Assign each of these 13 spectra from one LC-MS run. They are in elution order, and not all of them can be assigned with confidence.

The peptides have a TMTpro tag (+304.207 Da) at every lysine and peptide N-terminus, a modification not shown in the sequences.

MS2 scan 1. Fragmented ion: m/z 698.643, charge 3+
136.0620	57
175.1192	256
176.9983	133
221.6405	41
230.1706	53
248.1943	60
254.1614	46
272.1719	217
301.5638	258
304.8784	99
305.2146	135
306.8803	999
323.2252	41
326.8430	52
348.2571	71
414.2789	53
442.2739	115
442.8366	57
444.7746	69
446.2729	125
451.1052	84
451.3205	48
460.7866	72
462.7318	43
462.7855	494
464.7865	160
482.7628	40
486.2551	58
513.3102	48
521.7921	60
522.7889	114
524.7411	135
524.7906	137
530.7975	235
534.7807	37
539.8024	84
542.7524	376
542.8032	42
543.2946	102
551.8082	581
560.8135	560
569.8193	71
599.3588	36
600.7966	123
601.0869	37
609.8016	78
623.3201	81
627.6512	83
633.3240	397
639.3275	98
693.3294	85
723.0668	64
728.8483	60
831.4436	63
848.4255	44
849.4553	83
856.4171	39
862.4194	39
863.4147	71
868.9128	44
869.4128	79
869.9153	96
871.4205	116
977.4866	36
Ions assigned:
* 175.12 = y1 +R
* 446.27 = y4 +GTL
* 442.27 = b1 +H
* 221.64 = b1^2
* 513.31 = b2 +A
* 486.26 = y10-H3PO4^2
* 414.28 = a1
* 305.21 = whole tag
Putative peptide: HAS(ph)GSGGSGGGS(ph)REGTLR, 0.55 / HASGS(ph)GGSGGGS(ph)REGTLR, 0.15 / HASGSGGS(ph)GGGS(ph)REGTLR, 0.05
The doubt is over which residue is modified.

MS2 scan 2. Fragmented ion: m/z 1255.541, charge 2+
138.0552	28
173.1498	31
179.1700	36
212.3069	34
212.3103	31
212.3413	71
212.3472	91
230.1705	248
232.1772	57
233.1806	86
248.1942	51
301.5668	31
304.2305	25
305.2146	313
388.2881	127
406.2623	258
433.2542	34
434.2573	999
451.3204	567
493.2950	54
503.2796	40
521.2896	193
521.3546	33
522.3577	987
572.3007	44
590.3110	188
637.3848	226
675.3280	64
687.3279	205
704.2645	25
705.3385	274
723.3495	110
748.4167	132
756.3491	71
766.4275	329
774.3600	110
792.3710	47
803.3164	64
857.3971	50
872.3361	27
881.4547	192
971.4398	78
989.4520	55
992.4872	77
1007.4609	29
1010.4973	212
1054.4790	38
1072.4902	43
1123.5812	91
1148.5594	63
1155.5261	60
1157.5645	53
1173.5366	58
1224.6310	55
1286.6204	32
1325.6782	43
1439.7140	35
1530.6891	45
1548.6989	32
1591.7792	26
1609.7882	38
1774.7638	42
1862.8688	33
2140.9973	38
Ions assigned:
* 451.32 = y1 +K
* 522.36 = y2 +A
* 637.38 = y3 +D
* 766.43 = y4 +E
* 881.45 = y5 +D
* 1010.50 = y6 +E
* 1123.58 = y7 +I
* 1224.63 = y8 +T
* 1325.68 = y9 +T
* 1439.71 = y10 +N
* 434.26 = b1 +E
* 521.29 = b2 +S
* 803.32 = b4 +S(ph)D
* 748.42 = y4-H2O
* 992.49 = y6-H2O
* 1609.79 = y12-H3PO4
* 503.28 = b2-H2O
* 590.31 = b3-H3PO4
* 705.34 = b4-H3PO4
* 792.37 = b5-H3PO4
* 872.34 = b5-H2O
* 406.26 = a1
* 493.30 = a2
* 305.21 = whole tag
Putative peptide: ESS(ph)DST(ph)NTTIEDEDAK, 0.75 / ESS(ph)DS(ph)TNTTIEDEDAK, 0.10 / ESSDS(ph)T(ph)NTTIEDEDAK, 0.05
The doubt is over which residue is modified.
Organism: Mus musculus

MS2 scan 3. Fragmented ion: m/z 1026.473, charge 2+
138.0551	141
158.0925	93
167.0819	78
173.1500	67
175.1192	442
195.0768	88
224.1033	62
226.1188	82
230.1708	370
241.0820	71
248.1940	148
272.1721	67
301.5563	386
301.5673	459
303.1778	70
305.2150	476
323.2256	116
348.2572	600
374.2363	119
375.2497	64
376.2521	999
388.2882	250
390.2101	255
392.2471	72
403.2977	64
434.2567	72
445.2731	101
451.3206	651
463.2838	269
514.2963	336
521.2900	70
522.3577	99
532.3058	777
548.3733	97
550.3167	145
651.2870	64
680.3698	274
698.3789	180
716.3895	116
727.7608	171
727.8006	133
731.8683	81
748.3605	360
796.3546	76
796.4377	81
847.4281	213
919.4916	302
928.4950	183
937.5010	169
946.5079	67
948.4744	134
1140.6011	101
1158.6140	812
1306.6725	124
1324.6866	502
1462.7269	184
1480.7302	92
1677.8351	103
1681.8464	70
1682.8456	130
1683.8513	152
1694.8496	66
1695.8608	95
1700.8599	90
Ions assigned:
* 175.12 = y1 +R
* 303.18 = y2 +Q
* 390.21 = y3 +S
* 748.36 = y7
* 847.43 = y8 +V
* 948.47 = y9 +T
* 1158.61 = y11 +PL
* 376.25 = b1 +A
* 463.28 = b2 +S
* 158.09 = y1-NH3
* 1140.60 = y11-H2O
* 1324.69 = y13-H3PO4
* 445.27 = b2-H2O
* 532.31 = b3-H3PO4
* 796.35 = b5-H3PO4
* 348.26 = a1
* 305.22 = whole tag
Putative peptide: ASS(ph)PS(ph)PLTVGTAESQR, 0.99
Calculated monoisotopic mass: 2050.9298 Da; Intensity explained: 47%; Backbone bonds with an ion: 9 of 15; Organism: Mus musculus

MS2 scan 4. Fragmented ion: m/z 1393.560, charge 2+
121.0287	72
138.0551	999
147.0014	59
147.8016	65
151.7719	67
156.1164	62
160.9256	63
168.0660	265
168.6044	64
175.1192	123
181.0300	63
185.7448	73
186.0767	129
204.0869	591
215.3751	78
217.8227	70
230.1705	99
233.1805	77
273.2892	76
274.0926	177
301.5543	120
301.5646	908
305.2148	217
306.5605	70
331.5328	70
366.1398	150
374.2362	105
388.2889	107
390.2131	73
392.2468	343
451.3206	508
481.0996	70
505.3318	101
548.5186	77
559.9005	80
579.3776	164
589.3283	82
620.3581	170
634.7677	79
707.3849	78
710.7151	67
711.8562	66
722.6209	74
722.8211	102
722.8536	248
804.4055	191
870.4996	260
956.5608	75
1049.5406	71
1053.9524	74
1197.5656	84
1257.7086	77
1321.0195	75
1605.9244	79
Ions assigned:
* 451.32 = y1 +K
* 579.38 = y2 +Q
* 870.50 = y4 +YQ
* 392.25 = b1 +S
* 505.33 = b2 +L
* 620.36 = b3 +D
* 1197.57 = y7-H2O
* 804.41 = b5-H3PO4
* 305.21 = whole tag
Putative peptide: SLDS(ph)DES(ph)EDEDDDYQQK, 0.90
Calculated monoisotopic mass: 2785.1026 Da; Intensity explained: 24%; Backbone bonds with an ion: 6 of 16; Organism: Mus musculus

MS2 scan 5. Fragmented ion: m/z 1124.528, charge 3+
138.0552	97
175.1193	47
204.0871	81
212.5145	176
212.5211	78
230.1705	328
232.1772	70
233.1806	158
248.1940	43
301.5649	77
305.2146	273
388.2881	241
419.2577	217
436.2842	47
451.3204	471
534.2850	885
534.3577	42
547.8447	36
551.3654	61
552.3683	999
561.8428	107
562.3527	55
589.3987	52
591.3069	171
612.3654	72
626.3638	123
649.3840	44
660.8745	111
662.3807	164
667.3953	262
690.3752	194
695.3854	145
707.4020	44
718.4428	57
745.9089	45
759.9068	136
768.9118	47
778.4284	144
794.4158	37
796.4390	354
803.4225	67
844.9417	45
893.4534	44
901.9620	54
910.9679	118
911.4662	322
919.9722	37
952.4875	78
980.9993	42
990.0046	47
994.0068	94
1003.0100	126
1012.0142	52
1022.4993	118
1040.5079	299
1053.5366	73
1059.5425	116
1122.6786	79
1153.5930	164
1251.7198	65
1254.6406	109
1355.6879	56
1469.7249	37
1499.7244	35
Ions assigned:
* 451.32 = y1 +K
* 552.37 = y2 +T
* 667.40 = y3 +D
* 796.44 = y4 +E
* 911.47 = y5 +D
* 1040.51 = y6 +E
* 1153.59 = y7 +I
* 1254.64 = y8 +T
* 1355.69 = y9 +T
* 1469.72 = y10 +N
* 419.26 = b1 +N
* 534.29 = b2 +D
* 591.31 = b3 +G
* 690.38 = b4 +V
* 1122.68 = b5 +K
* 561.84 = b5^2
* 1251.72 = b6 +E
* 626.36 = b6^2
* 534.36 = y2-H2O
* 649.38 = y3-H2O
* 778.43 = y4-H2O
* 893.45 = y5-H2O
* 1022.50 = y6-H2O
* 660.87 = b7-H3PO4^2
* 768.91 = b9-H3PO4^2
* 662.38 = a4
* 562.35 = int KE
* 589.40 = int GVK
* 718.44 = int GVKE
* 305.21 = whole tag
Putative peptide: NDGVKES(ph)SES(ph)TNTTIEDEDTK, 0.55 / NDGVKES(ph)SEST(ph)NTTIEDEDTK, 0.25 / NDGVKES(ph)S(ph)ESTNTTIEDEDTK, 0.05
The doubt is over which residue is modified.
Organism: Mus musculus

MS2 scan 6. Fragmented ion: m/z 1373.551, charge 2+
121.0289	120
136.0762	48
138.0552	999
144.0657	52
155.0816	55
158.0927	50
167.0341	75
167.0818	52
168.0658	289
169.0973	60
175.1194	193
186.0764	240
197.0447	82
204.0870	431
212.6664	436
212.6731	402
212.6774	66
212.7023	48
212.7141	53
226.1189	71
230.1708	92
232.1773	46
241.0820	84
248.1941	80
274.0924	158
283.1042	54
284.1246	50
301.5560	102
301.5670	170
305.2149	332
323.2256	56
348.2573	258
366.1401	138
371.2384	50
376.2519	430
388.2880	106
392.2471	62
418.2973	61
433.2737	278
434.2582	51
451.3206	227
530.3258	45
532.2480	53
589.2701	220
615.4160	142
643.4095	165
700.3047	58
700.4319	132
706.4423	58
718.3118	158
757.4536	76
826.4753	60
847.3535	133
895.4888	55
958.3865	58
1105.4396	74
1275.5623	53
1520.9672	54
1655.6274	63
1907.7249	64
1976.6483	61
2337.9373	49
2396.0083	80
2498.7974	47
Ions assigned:
* 175.12 = y1 +R
* 532.25 = y6
* 589.27 = y7 +G
* 718.31 = y8 +E
* 847.35 = y9 +E
* 1105.44 = y11 +EE
* 1655.63 = y15
* 376.25 = b1 +A
* 433.27 = b2 +G
* 530.33 = b3 +P
* 643.41 = b4 +L
* 700.43 = b5 +G
* 757.45 = b6 +G
* 158.09 = y1-NH3
* 700.30 = y8-H2O
* 958.39 = y10-H2O
* 826.48 = b7-H3PO4
* 348.26 = a1
* 615.42 = a4
* 136.08 = Imm-Y
* 305.21 = whole tag
Putative peptide: AGPLGGS(ph)S(ph)YEEEEEEEGGGGGER, 0.80 / AGPLGGS(ph)SY(ph)EEEEEEEGGGGGER, 0.05
The doubt is over which residue is modified.
Organism: Mus musculus

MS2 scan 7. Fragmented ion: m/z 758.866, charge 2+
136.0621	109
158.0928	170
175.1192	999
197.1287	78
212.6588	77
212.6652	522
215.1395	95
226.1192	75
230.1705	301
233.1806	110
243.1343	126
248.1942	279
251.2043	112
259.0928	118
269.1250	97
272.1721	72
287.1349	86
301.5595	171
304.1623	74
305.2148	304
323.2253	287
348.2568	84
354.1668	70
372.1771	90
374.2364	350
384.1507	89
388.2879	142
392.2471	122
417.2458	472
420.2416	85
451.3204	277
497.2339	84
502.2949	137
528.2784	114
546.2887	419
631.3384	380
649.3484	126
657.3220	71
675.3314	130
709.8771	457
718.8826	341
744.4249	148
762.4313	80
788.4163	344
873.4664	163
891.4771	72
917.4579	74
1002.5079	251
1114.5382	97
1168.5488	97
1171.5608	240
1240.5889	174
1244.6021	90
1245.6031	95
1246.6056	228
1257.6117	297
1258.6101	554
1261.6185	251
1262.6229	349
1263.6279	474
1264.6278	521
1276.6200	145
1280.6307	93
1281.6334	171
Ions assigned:
* 175.12 = y1 +R
* 304.16 = y2 +E
* 417.25 = y3 +L
* 546.29 = y4 +E
* 675.33 = y5 +E
* 788.42 = y6 +I
* 917.46 = y7 +E
* 158.09 = y1-NH3
* 287.13 = y2-NH3
* 528.28 = y4-H2O
* 657.32 = y5-H2O
* 502.29 = b2-H3PO4
* 631.34 = b3-H3PO4
* 744.42 = b4-H3PO4
* 873.47 = b5-H3PO4
* 1002.51 = b6-H3PO4
* 709.88 = precursor-H3PO4^2
* 354.17 = int EIE-H2O
* 372.18 = int EIE
* 305.21 = whole tag
Putative peptide: S(ph)QEIEELER, 0.99
Calculated monoisotopic mass: 1515.7143 Da; Intensity explained: 37%; Backbone bonds with an ion: 7 of 8; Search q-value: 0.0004; Organism: Mus musculus

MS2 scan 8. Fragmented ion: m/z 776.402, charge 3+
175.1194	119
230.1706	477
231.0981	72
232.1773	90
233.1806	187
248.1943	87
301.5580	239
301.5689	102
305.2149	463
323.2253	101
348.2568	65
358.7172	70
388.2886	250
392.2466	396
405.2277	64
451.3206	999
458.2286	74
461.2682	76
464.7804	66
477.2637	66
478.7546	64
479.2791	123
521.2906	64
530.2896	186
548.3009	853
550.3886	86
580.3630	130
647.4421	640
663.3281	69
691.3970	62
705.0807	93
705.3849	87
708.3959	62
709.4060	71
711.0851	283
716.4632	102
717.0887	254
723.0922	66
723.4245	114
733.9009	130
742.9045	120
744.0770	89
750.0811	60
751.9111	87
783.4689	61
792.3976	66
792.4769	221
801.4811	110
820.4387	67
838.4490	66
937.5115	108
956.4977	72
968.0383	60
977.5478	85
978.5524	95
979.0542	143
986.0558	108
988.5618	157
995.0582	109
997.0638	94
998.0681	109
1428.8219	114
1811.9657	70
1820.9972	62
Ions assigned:
* 451.32 = y1 +K
* 550.39 = y2 +V
* 647.44 = y3 +P
* 521.29 = y6^2 +ARS(ph)
* 392.25 = b1 +S
* 479.28 = b2 +S
* 716.46 = y4-H3PO4
* 477.26 = y5-NH3^2
* 792.48 = y12-H3PO4^2
* 461.27 = b2-H2O
* 548.30 = b3-H3PO4
* 708.40 = b11-H3PO4^2
* 305.21 = whole tag
Putative peptide: SSS(ph)PVTELTARS(ph)PVK, 0.95
Calculated monoisotopic mass: 2326.1832 Da; Intensity explained: 42%; Backbone bonds with an ion: 6 of 14; Organism: Mus musculus

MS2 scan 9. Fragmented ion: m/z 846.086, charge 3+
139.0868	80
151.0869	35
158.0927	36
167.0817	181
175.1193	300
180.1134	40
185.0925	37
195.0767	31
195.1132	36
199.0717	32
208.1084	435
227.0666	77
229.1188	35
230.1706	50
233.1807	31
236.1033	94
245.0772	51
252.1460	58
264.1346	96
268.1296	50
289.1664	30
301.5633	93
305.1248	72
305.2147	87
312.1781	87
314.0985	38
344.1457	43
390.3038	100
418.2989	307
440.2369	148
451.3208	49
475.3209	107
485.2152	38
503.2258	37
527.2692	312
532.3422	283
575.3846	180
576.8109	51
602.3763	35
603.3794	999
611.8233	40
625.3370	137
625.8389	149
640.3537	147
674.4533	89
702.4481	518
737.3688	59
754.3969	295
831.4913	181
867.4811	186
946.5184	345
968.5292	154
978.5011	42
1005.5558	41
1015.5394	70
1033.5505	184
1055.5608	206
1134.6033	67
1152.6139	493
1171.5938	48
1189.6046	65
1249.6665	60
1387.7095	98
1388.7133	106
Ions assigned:
* 175.12 = y1 +R
* 312.18 = y2 +H
* 440.24 = y4 +GA
* 527.27 = y5 +S
* 640.35 = y6 +L
* 754.40 = y7 +N
* 867.48 = y8 +L
* 968.53 = y9 +T
* 1055.56 = y10 +S
* 1152.61 = y11 +P
* 576.81 = y11^2
* 1249.67 = y12 +P
* 625.34 = y12^2
* 418.30 = b1 +L
* 475.32 = b2 +G
* 532.34 = b3 +G
* 603.38 = b4 +A
* 702.45 = b5 +V
* 831.49 = b6 +E
* 946.52 = b7 +D
* 1033.55 = b8 +S
* 158.09 = y1-NH3
* 737.37 = y7-NH3
* 1134.60 = y11-H2O
* 1015.54 = b8-H2O
* 1189.60 = b10-H3PO4
* 390.30 = a1
* 575.38 = a4
* 674.45 = a5
* 1005.56 = a8
* 167.08 = int PS-H2O
* 185.09 = int PS
* 195.11 = int PP
* 227.07 = int ED-H2O
* 229.12 = int VE
* 245.08 = int ED
* 344.15 = int VED
* 305.21 = whole tag
* 625.84 = y12^2 iso1
Putative peptide: LGGAVEDSSS(ph)PPSTLNLSGAHR, 0.90
Calculated monoisotopic mass: 2535.2291 Da; Intensity explained: 80%; Backbone bonds with an ion: 19 of 21; Organism: Mus musculus

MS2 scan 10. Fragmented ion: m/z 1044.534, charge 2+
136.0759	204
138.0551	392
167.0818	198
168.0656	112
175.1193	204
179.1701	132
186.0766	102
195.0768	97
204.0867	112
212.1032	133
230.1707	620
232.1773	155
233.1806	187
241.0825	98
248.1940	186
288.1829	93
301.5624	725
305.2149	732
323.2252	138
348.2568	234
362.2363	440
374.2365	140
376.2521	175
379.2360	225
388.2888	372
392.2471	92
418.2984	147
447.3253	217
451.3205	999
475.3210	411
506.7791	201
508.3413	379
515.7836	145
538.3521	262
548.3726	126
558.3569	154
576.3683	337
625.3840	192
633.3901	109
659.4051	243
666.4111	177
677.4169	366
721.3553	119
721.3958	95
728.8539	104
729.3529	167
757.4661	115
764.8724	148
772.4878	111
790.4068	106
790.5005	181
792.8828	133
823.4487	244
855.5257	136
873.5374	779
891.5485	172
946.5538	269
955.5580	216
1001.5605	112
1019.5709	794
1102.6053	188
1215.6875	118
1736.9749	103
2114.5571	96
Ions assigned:
* 451.32 = y1 +K
* 538.35 = y2 +S
* 625.38 = y3 +S
* 362.24 = b1 +G
* 475.32 = b2 +L
* 576.37 = b3 +T
* 677.42 = b4 +T
* 790.50 = b5 +L
* 823.45 = y5-H3PO4
* 1019.57 = y7-H3PO4
* 558.36 = b3-H2O
* 659.41 = b4-H2O
* 772.49 = b5-H2O
* 873.54 = b6-H3PO4
* 447.33 = a2
* 548.37 = a3
* 305.21 = whole tag
Putative peptide: GLTTLT(ph)PVS(ph)ESSK, 0.95
Calculated monoisotopic mass: 2087.0450 Da; Intensity explained: 43%; Backbone bonds with an ion: 8 of 12; Organism: Mus musculus

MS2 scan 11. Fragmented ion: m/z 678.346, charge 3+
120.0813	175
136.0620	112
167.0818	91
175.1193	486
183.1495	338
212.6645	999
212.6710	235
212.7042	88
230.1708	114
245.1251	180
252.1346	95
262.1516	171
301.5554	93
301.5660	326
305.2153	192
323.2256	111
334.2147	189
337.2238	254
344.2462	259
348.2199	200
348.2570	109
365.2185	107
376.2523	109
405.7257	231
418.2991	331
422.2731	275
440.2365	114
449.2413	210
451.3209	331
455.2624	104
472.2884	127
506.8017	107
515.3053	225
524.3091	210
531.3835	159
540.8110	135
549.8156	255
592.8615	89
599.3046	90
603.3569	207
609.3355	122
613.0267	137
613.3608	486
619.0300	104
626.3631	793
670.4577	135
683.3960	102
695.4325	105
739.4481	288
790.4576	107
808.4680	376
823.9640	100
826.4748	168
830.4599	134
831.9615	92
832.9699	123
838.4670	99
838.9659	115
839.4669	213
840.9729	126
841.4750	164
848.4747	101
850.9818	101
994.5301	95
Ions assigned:
* 175.12 = y1 +R
* 262.15 = y2 +S
* 472.29 = y4 +PI
* 626.36 = y6 +PG
* 739.45 = y7 +L
* 418.30 = b1 +L
* 531.38 = b2 +L
* 344.25 = b3^2 +R
* 245.13 = y2-NH3
* 455.26 = y4-NH3
* 609.34 = y6-NH3
* 808.47 = y8-H3PO4
* 670.46 = b3-NH3
* 422.27 = b5-H3PO4^2
* 515.31 = b7-H3PO4^2
* 252.13 = int PGP
* 365.22 = int LPGP
* 305.22 = whole tag
Putative peptide: LLRSS(ph)ADS(ph)LPGPISR, 0.70 / LLRS(ph)SADS(ph)LPGPISR, 0.30
The doubt is over which residue is modified.
Organism: Mus musculus

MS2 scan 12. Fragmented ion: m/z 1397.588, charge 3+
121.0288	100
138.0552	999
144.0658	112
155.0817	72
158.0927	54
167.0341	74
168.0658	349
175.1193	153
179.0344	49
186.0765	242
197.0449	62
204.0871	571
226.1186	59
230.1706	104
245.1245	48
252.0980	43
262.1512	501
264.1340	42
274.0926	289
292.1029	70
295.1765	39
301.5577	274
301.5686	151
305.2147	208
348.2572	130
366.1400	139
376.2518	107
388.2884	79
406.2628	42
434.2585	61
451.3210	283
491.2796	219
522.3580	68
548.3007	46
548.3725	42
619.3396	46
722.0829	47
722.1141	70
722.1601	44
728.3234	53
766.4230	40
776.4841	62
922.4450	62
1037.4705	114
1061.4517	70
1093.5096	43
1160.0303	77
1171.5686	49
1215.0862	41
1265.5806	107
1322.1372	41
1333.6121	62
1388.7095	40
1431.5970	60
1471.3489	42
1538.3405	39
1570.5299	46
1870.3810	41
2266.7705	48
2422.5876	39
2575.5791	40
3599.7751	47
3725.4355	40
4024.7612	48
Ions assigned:
* 175.12 = y1 +R
* 262.15 = y2 +S
* 728.32 = y6
* 376.25 = b1 +A
* 491.28 = b2 +D
* 548.30 = b3 +G
* 619.34 = b4 +A
* 922.45 = b7 +TSD
* 1037.47 = b8 +D
* 1265.58 = b10 +LD
* 158.09 = y1-NH3
* 245.12 = y2-NH3
* 1061.45 = y9-CH4SO
* 348.26 = a1
* 226.12 = int APG
* 305.21 = whole tag
Putative peptide: ADGATSDDLDLHDDRLSYLS(ph)APGS(ph)EYSM(ox)YSTDSR, 0.10 / ADGATSDDLDLHDDRLSYLS(ph)APGSEYS(ph)M(ox)YSTDSR, 0.10 / ADGATSDDLDLHDDRLS(ph)YLSAPGS(ph)EYSM(ox)YSTDSR, 0.05 / ADGATSDDLDLHDDRLS(ph)YLSAPGSEYS(ph)M(ox)YSTDSR, 0.05
The doubt is over which residue is modified.

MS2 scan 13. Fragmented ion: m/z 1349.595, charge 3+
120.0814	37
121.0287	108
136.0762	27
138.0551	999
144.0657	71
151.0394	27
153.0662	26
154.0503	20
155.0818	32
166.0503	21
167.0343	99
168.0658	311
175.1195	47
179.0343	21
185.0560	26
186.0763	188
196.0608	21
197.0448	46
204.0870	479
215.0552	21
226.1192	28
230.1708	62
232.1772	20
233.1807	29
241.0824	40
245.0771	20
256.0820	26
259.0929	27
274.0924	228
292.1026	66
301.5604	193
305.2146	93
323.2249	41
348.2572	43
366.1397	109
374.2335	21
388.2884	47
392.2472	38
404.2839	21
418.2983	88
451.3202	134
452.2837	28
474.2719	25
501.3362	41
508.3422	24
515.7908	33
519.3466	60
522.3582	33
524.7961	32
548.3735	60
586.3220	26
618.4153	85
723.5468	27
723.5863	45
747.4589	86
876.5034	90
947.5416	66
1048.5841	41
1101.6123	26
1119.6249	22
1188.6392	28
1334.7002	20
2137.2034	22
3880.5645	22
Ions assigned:
* 418.30 = b1 +L
* 519.35 = b2 +T
* 618.42 = b3 +V
* 747.46 = b4 +E
* 876.50 = b5 +E
* 947.54 = b6 +A
* 1048.58 = b7 +T
* 1119.62 = b8 +A
* 501.34 = b2-H2O
* 1101.61 = b8-H2O
* 1188.64 = b9-H2O
* 305.21 = whole tag
Putative peptide: LTVEEATASVSEGGGLQGISM(ox)KDS(ph)DEEDEEDD, 0.30 / LTVEEATAS(ph)VSEGGGLQGISM(ox)KDSDEEDEEDD, 0.25 / LTVEEATASVSEGGGLQGIS(ph)M(ox)KDSDEEDEEDD, 0.20 / LTVEEATASVS(ph)EGGGLQGISM(ox)KDSDEEDEEDD, 0.10
The doubt is over which residue is modified.
Organism: Mus musculus

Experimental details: Sampled organism(s): Mus musculus. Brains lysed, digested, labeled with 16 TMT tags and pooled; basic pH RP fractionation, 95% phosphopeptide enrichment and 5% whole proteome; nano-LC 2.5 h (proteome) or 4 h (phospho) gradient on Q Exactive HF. Sample details: material: brain. The protein sample was treated with trypsin for digestion. Fragmentation by HCD; spectra measured on Q Exactive HF.